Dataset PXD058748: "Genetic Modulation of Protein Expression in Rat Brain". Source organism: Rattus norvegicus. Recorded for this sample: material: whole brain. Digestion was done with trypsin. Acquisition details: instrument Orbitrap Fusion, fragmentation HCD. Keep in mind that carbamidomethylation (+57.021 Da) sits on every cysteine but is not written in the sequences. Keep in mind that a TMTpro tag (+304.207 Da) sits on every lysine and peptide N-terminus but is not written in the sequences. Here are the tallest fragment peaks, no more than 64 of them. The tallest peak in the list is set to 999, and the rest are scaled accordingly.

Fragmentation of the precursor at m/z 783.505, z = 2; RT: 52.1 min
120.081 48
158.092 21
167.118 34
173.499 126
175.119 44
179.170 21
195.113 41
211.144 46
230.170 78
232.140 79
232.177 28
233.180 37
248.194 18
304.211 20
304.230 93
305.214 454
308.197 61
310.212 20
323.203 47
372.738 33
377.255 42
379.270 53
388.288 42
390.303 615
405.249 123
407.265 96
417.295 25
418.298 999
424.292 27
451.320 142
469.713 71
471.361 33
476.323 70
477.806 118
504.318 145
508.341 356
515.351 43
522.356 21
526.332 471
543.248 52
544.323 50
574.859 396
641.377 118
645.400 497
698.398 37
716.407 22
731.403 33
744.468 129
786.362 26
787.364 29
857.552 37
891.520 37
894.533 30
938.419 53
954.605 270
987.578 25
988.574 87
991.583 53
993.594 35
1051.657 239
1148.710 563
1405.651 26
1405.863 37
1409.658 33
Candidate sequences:
  IPPPLVHGK, 0.99
Cleavages seen: 8 of 8; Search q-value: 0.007; Observed mass: 1564.995 Da
Matched peaks: {"167.118": "PP-CO internal", "195.113": "PP internal", "211.144": "PL internal", "305.214": "whole tag", "308.197": "PPL internal", "310.212": "PLV internal", "372.738": "y_4++", "390.303": "a_1+", "405.249": "PPPL internal", "407.265": "PPLV internal", "418.298": "b_1+", "451.320": "y_1+", "477.806": "y_6++", "504.318": "PPPLV internal", "508.341": "y_2+", "515.351": "b_2+", "526.332": "y_7++", "544.323": "PPLVH internal", "574.859": "y_8++", "641.377": "PPPLVH internal", "645.400": "y_3+", "744.468": "y_4+", "857.552": "y_5+", "954.605": "y_6+", "1051.657": "y_7+", "1148.710": "y_8+"}